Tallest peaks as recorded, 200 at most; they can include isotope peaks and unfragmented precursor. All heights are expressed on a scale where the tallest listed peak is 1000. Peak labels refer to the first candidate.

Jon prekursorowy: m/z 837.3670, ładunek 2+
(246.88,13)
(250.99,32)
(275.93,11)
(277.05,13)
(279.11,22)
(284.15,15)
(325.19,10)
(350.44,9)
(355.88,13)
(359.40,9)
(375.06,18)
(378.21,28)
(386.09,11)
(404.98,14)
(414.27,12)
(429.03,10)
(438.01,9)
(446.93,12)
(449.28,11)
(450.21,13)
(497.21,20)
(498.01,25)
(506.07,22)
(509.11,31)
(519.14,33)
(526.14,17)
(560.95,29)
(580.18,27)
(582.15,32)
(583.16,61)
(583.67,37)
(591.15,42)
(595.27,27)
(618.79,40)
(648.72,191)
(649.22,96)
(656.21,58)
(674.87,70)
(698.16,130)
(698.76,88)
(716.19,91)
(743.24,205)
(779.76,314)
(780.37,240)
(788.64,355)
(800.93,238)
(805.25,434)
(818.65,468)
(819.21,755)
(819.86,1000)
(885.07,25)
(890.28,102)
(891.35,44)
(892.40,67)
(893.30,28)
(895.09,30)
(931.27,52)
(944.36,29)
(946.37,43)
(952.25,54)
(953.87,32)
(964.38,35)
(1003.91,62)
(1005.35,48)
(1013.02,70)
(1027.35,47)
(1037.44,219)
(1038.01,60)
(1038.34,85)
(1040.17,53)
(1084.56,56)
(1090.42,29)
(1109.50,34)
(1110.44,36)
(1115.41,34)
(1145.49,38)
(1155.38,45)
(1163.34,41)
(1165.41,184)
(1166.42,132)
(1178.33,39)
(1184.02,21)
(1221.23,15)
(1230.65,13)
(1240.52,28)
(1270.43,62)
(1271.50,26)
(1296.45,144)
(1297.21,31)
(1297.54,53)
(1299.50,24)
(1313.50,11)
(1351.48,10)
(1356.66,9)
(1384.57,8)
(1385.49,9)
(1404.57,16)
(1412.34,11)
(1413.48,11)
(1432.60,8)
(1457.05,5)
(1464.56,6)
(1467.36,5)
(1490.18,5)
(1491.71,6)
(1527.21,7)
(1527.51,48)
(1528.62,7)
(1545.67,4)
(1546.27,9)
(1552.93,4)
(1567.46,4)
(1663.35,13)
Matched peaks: 519.14 y4; 656.21 y5; 743.24 y6; 890.28 y7; 1037.44 y8; 1165.41 y10; 583.16 y10 2+; 1296.45 y11; 648.72 y11 2+; 698.16 y12 2+; 779.76 y13 2+; 279.11 b2; 378.21 b3; 509.11 b4; 931.27 b8; 1155.38 b10; 1270.43 b11; 1527.51 b13; 1090.42 y9-H2O; 250.99 a2; 891.35 y7 isotope; 1166.42 y10 isotope; 1271.50 b11 isotope; 1528.62 b13 isotope
Possible peptides:
1. DYVMGAFFSHDQEK (very strong, 99%)
Formula: C75H104N18O24S
Precursor error: +0.2 ppm
Explained intensity: 28%
Backbone bonds with an ion: 11 of 13
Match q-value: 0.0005
Protein: Periodic tryptophan protein 2 (PWP2, P25635)
Position in protein: 192-205
Measured neutral mass: 1672.719 Da
Residues the ladder does not order: G5-A6, Q12-E13

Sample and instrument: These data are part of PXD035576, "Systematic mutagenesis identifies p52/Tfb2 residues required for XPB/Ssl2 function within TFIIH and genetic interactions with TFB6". Species sampled: Saccharomyces cerevisiae. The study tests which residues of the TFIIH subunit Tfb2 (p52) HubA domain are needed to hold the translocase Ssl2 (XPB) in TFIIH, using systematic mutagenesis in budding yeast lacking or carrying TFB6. Sample conditions: material: Rad3-protein A immunoprecipitate (TFIIH) from whole-cell extract; medium: CSM minus leucine; extract: IgG pull-down, TEV elution, trypsin digest. Proteins were digested with trypsin. The mass spectrometer was Orbitrap Eclipse. The fragment scans are low resolution (about ±0.5 m/z).